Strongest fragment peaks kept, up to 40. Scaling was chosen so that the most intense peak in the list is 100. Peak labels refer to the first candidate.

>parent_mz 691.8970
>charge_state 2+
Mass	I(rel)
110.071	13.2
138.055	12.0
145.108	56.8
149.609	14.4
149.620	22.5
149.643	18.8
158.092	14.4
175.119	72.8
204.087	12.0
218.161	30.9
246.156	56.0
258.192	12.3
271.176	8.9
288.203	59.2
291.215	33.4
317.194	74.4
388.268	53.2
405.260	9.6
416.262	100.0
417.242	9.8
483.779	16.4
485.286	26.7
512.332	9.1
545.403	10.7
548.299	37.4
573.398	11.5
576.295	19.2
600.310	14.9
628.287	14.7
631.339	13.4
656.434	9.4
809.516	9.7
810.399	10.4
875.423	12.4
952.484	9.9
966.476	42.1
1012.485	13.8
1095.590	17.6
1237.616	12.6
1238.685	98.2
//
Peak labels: y1 at 175.12; y2 at 288.20; y3 at 417.24; y6 at 810.40; b3 at 573.40; b6++ at 483.78; b7 at 1095.59; b7++ at 548.30; y1-NH3 at 158.09; y2-NH3 at 271.18; b4-H2O at 656.43; a3 at 545.40; tag ion at 145.11
Candidate: [iTRAQ4plex]-K[iTRAQ4plex]GVTYEELR
Estimated probability: 99%
Other possibilities: nothing close
Elemental formula: C56[13C]6H103N15[15N]2O18 | Theoretical neutral mass: 1381.7809 Da | Error: -1.0 ppm | Intensity explained: 31% | Bonds covered: 4 of 8 | Source protein: OCIA domain-containing protein 1 (Ociad1, Q9CRD0) | Residues: 197-205 | Organism: Mus musculus | Precursor neutral mass: 1381.779 Da | Stretches of unproven order: K1-V3, T4-E6

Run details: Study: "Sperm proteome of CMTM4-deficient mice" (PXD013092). Sample origin: Mus musculus. Recorded for this sample: material: sperm; itraq mix: Cmtm4 knockout and wild type. Cleaved with trypsin. Spectra were acquired on Q Exactive.